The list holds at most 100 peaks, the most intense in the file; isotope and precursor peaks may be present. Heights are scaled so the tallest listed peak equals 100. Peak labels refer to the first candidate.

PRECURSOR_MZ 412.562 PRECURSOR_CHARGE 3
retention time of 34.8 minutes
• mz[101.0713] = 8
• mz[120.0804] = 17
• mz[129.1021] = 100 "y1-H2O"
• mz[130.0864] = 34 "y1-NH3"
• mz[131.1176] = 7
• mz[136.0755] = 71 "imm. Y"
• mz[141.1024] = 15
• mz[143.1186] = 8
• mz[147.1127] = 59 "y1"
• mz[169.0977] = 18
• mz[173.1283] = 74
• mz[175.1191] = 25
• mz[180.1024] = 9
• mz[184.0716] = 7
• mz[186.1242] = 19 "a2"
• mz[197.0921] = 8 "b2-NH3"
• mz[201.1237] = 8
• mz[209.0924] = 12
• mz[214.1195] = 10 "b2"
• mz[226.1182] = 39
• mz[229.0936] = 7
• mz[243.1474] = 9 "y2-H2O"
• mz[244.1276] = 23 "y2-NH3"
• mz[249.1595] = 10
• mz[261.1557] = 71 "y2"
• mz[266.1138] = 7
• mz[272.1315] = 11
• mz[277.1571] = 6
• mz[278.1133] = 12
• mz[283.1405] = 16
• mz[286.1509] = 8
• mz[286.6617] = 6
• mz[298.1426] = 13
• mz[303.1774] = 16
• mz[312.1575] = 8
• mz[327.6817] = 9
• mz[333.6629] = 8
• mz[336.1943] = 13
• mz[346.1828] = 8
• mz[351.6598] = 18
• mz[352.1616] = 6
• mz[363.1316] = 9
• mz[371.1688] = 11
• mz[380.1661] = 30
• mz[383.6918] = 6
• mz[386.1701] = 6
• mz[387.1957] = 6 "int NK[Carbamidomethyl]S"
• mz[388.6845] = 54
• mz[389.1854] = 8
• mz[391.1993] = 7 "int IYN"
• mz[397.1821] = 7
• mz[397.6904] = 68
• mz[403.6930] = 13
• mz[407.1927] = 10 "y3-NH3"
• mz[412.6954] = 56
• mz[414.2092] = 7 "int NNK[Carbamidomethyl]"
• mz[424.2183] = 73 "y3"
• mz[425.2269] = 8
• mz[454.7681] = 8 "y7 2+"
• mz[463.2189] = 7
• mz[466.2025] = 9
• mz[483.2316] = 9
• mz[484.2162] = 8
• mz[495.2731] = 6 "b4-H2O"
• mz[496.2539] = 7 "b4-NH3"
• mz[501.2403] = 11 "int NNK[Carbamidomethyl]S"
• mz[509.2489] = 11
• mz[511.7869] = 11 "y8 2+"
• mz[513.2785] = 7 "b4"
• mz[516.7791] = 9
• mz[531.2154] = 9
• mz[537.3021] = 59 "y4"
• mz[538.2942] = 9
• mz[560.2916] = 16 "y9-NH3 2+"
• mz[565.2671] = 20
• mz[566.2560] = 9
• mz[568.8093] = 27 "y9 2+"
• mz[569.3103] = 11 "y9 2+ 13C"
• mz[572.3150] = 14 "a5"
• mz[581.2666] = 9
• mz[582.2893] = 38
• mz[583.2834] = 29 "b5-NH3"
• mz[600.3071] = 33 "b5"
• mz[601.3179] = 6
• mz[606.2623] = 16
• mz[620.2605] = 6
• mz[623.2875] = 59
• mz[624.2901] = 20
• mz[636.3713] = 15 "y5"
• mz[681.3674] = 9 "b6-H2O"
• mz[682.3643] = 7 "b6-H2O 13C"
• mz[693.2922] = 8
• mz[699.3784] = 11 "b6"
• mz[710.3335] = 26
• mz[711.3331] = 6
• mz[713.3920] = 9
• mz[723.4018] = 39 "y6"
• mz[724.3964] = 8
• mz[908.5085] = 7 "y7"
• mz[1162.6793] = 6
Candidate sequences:
1. VNNK[Carbamidomethyl]SVIYNK | probable
PTMs: carbamidomethylation on K4
Backbone bonds with an ion: 9 of 9
Protein: Cytochrome c oxidase subunit 1 (COX1, P00401)
Order not fixed by the main ion series: none

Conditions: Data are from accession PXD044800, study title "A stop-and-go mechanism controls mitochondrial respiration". This sample is of Saccharomyces cerevisiae origin. Experimental condition: material: mitochondria. The protein sample was treated with trypsin for digestion. For these measurements the instrument was Orbitrap Exploris 480.